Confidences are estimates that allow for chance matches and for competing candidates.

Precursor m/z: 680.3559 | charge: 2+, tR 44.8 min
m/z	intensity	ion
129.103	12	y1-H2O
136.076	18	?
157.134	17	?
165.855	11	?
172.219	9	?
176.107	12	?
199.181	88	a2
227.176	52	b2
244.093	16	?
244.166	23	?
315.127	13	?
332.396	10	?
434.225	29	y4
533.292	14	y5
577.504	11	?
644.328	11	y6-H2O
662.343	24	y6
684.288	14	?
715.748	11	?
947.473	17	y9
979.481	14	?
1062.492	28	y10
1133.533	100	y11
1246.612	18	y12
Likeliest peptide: ILADDGIEVTADK
Confidence in the match: 0.99
Alternatives: nothing close
PTMs: none | Molecular formula: C58H98N14O23 | Precursor error: +3.2 ppm | Matched intensity: 68% | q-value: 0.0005 | From protein: Large ribosomal subunit protein P1 (AO090001000485, Q2UN68) | Observed mass: 1358.697 Da | Peptide ends: one end was not made by the enzyme | Residues whose order the peaks leave open: D5-I7, T10-K13

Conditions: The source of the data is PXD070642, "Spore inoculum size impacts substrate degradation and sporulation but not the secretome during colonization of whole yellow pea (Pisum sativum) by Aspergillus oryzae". The study covers Lathyrus oleraceus and Aspergillus oryzae RIB40. The sample: material: aqueous extract of colonized pea; time: 7 days; medium: whole yellow pea (solid-state fermentation). Peptides were generated by digestion with trypsin. Run on Orbitrap Exploris 480.